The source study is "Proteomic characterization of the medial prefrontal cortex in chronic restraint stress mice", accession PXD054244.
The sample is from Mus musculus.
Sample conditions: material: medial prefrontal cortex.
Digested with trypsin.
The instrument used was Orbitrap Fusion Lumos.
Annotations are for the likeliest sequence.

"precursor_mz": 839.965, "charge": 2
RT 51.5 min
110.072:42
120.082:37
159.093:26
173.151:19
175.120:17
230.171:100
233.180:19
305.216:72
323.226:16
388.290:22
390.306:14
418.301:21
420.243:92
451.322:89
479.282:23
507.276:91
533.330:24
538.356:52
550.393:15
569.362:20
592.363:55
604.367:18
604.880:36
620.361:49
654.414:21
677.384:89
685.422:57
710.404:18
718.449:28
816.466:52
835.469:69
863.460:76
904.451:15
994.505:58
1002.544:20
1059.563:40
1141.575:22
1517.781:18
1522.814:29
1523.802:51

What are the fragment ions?
451.322 y1, 538.356 y2, 685.422 y3, 816.466 y4, 1002.544 y5, 1059.563 y6, 420.243 b1, 507.276 b2, 620.361 b3, 677.384 b4, 863.460 b5, 994.505 b6, 1141.575 b7, 479.282 a2, 592.363 a3, 835.469 a5, 120.082 immonium F, 159.093 immonium W, 305.216 whole tag

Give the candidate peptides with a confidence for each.
(+304.21)-DSIGWMFSK(+304.21) - 99%